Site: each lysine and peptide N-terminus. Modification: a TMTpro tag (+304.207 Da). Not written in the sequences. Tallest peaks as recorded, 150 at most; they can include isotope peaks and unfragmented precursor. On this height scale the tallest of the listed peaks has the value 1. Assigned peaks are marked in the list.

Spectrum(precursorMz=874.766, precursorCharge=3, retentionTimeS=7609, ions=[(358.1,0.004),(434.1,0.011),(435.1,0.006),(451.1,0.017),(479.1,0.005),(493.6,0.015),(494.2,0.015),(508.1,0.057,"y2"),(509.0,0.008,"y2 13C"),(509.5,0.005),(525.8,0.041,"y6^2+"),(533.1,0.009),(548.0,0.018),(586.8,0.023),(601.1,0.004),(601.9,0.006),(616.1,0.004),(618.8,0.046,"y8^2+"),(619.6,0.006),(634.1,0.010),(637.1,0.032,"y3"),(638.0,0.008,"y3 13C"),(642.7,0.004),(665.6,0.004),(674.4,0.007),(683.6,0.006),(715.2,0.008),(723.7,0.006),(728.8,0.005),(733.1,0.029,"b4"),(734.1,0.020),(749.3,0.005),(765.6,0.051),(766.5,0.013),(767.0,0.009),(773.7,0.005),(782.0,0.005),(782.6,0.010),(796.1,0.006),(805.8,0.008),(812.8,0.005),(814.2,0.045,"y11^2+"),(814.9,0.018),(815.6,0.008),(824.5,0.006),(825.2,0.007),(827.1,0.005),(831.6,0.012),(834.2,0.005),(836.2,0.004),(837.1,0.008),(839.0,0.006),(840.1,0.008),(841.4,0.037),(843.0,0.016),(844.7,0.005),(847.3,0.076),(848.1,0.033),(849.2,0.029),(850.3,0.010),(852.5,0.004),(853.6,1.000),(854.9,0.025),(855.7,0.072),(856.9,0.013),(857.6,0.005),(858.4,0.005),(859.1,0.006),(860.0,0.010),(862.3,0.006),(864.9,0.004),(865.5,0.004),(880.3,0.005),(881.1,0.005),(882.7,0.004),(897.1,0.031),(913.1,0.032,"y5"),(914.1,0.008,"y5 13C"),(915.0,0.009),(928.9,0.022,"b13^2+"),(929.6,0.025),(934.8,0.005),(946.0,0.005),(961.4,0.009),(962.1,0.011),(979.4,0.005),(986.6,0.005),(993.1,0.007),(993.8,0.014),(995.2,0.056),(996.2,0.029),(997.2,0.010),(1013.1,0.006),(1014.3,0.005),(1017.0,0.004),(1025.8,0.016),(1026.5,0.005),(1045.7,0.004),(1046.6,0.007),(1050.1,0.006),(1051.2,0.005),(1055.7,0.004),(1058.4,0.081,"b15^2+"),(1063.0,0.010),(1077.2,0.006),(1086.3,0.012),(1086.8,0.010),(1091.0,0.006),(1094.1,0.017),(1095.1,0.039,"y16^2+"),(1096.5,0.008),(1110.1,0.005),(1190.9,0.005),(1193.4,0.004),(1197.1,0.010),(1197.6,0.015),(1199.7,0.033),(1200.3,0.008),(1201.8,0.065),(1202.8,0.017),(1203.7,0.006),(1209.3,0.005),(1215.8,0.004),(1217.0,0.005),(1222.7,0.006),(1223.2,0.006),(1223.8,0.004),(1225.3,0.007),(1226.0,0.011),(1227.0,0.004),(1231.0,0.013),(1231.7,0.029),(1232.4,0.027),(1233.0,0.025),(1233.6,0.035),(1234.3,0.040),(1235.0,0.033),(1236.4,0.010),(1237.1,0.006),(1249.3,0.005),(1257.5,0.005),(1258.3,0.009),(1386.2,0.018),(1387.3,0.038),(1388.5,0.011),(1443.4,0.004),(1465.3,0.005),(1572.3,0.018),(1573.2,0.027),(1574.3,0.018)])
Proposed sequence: EVTVFDVYEGEHM(ox)EEGK
Conf.: confident
PTMs: oxidation on M13 | Share of listed intensity explained: 14% | Backbone bonds with an ion: 9 of 16 | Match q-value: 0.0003 | Precursor neutral mass: 2621.276 Da | Order not shown by the fragments: V2-V4, F5-D6, V7-E9, G10-E11, G16-K17

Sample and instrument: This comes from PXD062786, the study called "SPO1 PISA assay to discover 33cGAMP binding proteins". Sample species: Bacillus phage SPO1. The study asks which proteins in Bacillus phage SPO1-infected cell lysate bind the bacterial immune signal 3′3′-cGAMP, as part of discovering the anti-CBASS protein Acb4. Lysates were incubated with buffer, 3′3′-cGAMP or 3′3′-cGG, heated across a temperature gradient, and the soluble proteins were compared by TMT-multiplexed proteome integral solubility alteration (PISA) proteomics. Conditions of this sample: material: phage-infected cell lysate; extract: soluble protein after heat treatment (PISA); multiplexed conditions: buffer control, 3′3′-cGAMP 200 µM, 3′3′-cGG 200 µM; heat gradient 48–58 °C. The peptides result from digestion with trypsin. The measurements used Orbitrap Eclipse as the mass spectrometer and CID for fragmentation. MS2 resolution: low (0.5 m/z tolerance).